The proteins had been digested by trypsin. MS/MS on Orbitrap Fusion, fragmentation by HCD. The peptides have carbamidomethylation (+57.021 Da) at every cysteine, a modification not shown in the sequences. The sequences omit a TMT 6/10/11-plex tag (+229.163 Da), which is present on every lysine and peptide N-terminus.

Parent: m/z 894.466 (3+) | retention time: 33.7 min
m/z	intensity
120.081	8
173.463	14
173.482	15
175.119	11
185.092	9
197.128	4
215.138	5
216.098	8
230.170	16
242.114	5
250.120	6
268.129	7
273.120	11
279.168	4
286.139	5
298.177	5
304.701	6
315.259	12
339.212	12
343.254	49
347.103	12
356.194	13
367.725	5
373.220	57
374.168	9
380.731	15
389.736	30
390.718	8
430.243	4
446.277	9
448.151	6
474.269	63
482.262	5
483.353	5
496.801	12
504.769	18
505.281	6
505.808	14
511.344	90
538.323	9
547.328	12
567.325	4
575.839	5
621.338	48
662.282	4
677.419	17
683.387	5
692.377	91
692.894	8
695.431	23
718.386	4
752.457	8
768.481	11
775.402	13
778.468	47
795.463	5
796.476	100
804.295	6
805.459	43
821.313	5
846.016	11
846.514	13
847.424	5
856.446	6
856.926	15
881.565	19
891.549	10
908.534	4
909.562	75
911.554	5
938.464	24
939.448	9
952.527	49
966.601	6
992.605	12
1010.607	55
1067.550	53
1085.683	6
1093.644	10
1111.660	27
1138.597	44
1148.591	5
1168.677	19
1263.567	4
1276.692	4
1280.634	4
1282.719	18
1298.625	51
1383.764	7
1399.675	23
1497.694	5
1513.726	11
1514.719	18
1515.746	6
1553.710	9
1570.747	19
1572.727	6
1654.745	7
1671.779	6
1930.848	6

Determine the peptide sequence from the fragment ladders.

From precursor m/z 894.466 and charge 3+, the neutral mass comes to 2680.376 Da.

y series, read from the C-terminus, beginning at water plus a proton (19.018):
y1 175.119: +156.101 = R
y3 373.220: +198.101 = tentatively P + T, order unknown
y4 474.269: +101.049 = T
y5 621.338: +147.069 = F
y6 692.377: +71.039 = A
y7 805.459: +113.082 = L/I
y8 952.527: +147.068 = F
y9 1067.550: +115.023 = tentatively D
y10 1138.597: +71.047 = A
y11 1298.625: +160.028 = C(+57.02)
y12 1399.675: +101.050 = T
y13 1513.726: +114.051 = N
y14 1570.747: +57.021 = G
y15 1671.779: +101.032 = T
Final y -> MH+: 1009.60 = a gap, left open

b ladder from the N-terminus, baseline proton = 1.007:
b1 343.254: +342.247 = L/I with the terminal +229.16
b3 511.344: +168.090 = tentatively A + P, order unknown
b5 695.431: +184.087 = tentatively P + S, order unknown
b6 796.476: +101.045 = T
b7 909.562: +113.086 = L/I
b8 1010.607: +101.045 = T
b9 1111.660: +101.053 = T
b10 1168.677: +57.017 = G
b11 1282.719: +114.042 = N
b12 1383.764: +101.045 = T

From these steps alone: L<168.090><184.087>TLTTGNTCA<115.023>FLAFT<198.101>R. L stands for leucine or isoleucine, which have the same mass.

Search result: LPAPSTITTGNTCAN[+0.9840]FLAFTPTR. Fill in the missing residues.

- PA: calculated 168.090, observed 168.090
- PS: calculated 184.085, observed 184.087
- N[+0.9840]: calculated 115.027, observed 115.023
- PT: calculated 198.100, observed 198.101
Whole peptide: calculated 2680.373 Da, measured 2680.376.

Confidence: 0.99
Assigned peaks: 120.081 = immonium F; 175.119 = y1+; 185.092 = int. PS; 197.128 = int. TI-H2O; 215.138 = int. TI; 216.098 = int. NT; 230.170 = tag ion; 268.129 = int. PST-H2O; 273.120 = int. TGN; 286.139 = int. PST; 315.259 = a1+; 343.254 = b1+; 347.103 = int. CAN[+0.9840]; 356.194 = y3-NH3+; 373.220 = y3+; 374.168 = int. TTGN; 448.151 = int. TCAN[+0.9840]; 474.269 = y4+; 483.353 = a3+; 511.344 = b3+; 621.338 = y5+; 677.419 = b5-H2O+; 692.377 = y6+; 695.431 = b5+; 768.481 = a6+; 778.468 = b6-H2O+; 796.476 = b6+; 805.459 = y7+; 881.565 = a7+; 891.549 = b7-H2O+; 909.562 = b7+; 952.527 = y8+; 992.605 = b8-H2O+; 1010.607 = b8+; 1067.550 = y9+; 1093.644 = b9-H2O+; 1111.660 = b9+; 1138.597 = y10+; 1168.677 = b10+; 1282.719 = b11+; 1298.625 = y11+; 1383.764 = b12+; 1399.675 = y12+; 1513.726 = y13+; 1514.719 = y13+ iso1; 1553.710 = y14-NH3+; 1570.747 = y14+; 1654.745 = y15-NH3+; 1671.779 = y15+